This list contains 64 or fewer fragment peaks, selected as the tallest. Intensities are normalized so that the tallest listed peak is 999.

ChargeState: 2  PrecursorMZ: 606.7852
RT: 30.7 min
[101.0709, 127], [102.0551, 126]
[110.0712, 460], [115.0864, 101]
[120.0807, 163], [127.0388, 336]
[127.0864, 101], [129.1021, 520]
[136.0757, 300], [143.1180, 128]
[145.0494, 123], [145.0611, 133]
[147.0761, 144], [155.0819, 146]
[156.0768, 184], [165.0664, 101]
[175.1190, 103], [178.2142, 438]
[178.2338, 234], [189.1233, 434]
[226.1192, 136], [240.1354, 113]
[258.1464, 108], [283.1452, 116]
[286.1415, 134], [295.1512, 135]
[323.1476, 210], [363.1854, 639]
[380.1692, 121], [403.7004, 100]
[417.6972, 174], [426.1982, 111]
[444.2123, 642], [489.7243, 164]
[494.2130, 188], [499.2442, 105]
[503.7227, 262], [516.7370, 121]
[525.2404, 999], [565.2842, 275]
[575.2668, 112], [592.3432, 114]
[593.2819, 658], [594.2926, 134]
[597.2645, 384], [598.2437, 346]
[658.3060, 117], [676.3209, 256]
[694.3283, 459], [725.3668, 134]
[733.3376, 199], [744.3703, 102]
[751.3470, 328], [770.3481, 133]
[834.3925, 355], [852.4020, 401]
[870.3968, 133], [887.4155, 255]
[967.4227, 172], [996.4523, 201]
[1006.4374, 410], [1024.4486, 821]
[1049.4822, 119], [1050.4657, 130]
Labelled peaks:
| m/z | ion |
|---|---|
| 101.0709 | a2 |
| 110.0712 | immonium H |
| 189.1233 | y2 |
| 240.1354 | internal GVT-H2O |
| 258.1464 | internal GVT |
| 286.1415 | internal DGL |
| 295.1512 | a4 |
| 323.1476 | b4 |
| 380.1692 | b5 |
| 417.6972 | b11-H2O++ |
| 444.2123 | y5-H2O |
| 494.2130 | b7 |
| 503.7227 | b13-H2O++ |
| 565.2842 | a8 |
| 575.2668 | b8-H2O |
| 593.2819 | b8 |
| 676.3209 | b9-H2O |
| 694.3283 | b9 |
| 733.3376 | b10-H2O |
| 751.3470 | b10 |
| 834.3925 | b11-H2O |
| 852.4020 | b11 |
| 967.4227 | b12 |
| 996.4523 | a13 |
| 1006.4374 | b13-H2O |
| 1024.4486 | b13 |
Putative peptide: AGGHGGGVTGTDGLG (confidence 0.99)
Modifications: none
Formula: C48H77N17O20
Monoisotopic mass: 1211.5531 Da
Bond coverage: 9 of 14
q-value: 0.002
Observed mass: 1211.556 Da
Order not fixed by the main ion series: A1-H4, L14-G15

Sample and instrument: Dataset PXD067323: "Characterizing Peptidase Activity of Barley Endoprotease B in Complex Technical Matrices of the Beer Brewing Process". Species listed for the study: Hordeum vulgare subsp. vulgare and Komagataella phaffii. The study characterises the cleavage specificity of recombinant barley endoprotease B, secreted by Komagataella phaffii, in four brewing matrices (raw barley, malt, wort and beer). Matrix extracts were incubated in triplicate with the enzyme or with water as a reference. Released peptides were analysed by peptidomics to derive cleavage motifs and gluten peptide hydrolysis. There was no protease digestion in this experiment. Acquired on Orbitrap Fusion Lumos with HCD.